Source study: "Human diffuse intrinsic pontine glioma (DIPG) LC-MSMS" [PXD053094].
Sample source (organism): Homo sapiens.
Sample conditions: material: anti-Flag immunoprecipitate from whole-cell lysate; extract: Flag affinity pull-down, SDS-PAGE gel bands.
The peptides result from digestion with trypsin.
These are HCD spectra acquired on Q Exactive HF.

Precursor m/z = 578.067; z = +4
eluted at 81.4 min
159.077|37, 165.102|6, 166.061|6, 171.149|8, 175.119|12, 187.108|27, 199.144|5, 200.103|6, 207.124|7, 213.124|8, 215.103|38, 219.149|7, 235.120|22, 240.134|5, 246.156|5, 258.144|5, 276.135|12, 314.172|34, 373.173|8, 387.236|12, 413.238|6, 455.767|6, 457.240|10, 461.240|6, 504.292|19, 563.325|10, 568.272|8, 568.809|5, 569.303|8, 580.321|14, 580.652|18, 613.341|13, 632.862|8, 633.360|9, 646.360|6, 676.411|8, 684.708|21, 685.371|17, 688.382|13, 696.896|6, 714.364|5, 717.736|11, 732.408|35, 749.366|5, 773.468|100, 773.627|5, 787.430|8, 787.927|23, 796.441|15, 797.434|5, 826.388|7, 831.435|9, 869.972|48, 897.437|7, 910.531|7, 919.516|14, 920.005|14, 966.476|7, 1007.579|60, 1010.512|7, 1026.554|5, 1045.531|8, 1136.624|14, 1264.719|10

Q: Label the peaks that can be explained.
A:
y(1): 175.119
y(4): 563.325
y(5): 676.411
y(6): 773.468
y(6)++: 387.236
y(7): 910.531
y(7)++: 455.767
y(8): 1007.579
y(8)++: 504.292
y(9): 1136.624
y(9)++: 568.809
y(10): 1264.719
y(10)++: 632.862
y(11)++: 696.896
y(12)++: 732.408
y(13)++: 796.441
y(14)++: 869.972
y(14)+++: 580.321
y(15)++: 919.516
y(15)+++: 613.341
y(16)+++: 646.360
y(17)++: 1026.554
y(17)+++: 684.708
y(18)+++: 717.736
b(2): 159.077
b(3): 258.144
b(4): 373.173
b(10): 1045.531
y(11)-NH3++: 688.382
y(13)-H2O++: 787.430
y(13)-NH3++: 787.927
b(3)-H2O: 240.134
int. VV-CO: 171.149
int. VD-CO: 187.108
int. VV: 199.144
int. QA: 200.103
int. PH-CO: 207.124
int. VD: 215.103
int. PH: 235.120
int. FQ: 276.135
int. VDV: 314.172
int. VDVV: 413.238
int. AQKE: 457.240
int. DVVF: 461.240
y(14)+++ isotope: 580.652
y(10)++ isotope: 633.360

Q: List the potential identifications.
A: SAVDVVFQAQKEPHPLQFLR
Match confidence: high

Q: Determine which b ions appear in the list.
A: b2, b3, b4 and b10.

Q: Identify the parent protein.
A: Elongator complex protein 6 (ELP6, Q0PNE2), residues 89 to 108.

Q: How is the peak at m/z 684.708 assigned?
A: The ion observed at m/z 684.708 is y(17)+++. It represents the last 17 residues (DVVFQAQKEPHPLQFLR), charge 3+.

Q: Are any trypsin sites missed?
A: 1 altogether: after K11.